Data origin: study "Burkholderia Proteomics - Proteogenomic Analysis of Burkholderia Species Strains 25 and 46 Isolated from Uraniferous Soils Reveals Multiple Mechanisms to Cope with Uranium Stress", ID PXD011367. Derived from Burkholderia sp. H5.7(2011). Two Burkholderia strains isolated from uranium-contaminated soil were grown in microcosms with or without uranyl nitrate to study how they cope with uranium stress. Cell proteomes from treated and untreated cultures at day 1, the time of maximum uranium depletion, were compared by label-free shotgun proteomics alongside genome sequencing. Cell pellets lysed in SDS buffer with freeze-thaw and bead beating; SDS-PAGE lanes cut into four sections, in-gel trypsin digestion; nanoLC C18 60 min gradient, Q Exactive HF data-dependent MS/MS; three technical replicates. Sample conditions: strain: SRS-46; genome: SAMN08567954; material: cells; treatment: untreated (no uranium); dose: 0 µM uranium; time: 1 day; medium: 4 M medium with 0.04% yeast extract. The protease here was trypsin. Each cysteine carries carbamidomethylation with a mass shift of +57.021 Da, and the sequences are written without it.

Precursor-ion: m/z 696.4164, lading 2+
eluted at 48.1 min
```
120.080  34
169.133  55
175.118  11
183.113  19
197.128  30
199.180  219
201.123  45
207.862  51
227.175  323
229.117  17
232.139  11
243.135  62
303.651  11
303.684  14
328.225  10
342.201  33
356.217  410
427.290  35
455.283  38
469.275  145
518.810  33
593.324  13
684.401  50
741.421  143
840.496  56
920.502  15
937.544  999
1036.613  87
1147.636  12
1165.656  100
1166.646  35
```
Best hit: ILEVPVGPELIGR
Match probability: 99%
Other possibilities: none in contention
Modifications: none
Formula: C64H110N16O18
Matched intensity: 94%
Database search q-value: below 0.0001
Source protein: ATP synthase subunit alpha (atpA, A0A0J5ZNZ7)
Precursor neutral mass: 1390.818 Da
Stretches of unproven order: P8-I11
Peak assignments: [(169.133, "int. VP-CO"), (175.118, "y1"), (197.128, "int. VP"), (199.180, "a2"), (201.123, "int. EV-CO"), (227.175, "b2"), (229.117, "int. EV"), (232.139, "y2"), (243.135, "int. LE"), (328.225, "a3"), (342.201, "int. LEV"), (356.217, "b3"), (427.290, "a4"), (455.283, "b4"), (469.275, "y9 2+"), (518.810, "y10 2+"), (593.324, "int. PVGPEL"), (684.401, "y6"), (741.421, "y7"), (840.496, "y8"), (937.544, "y9"), (1036.613, "y10"), (1147.636, "y11-H2O"), (1165.656, "y11")]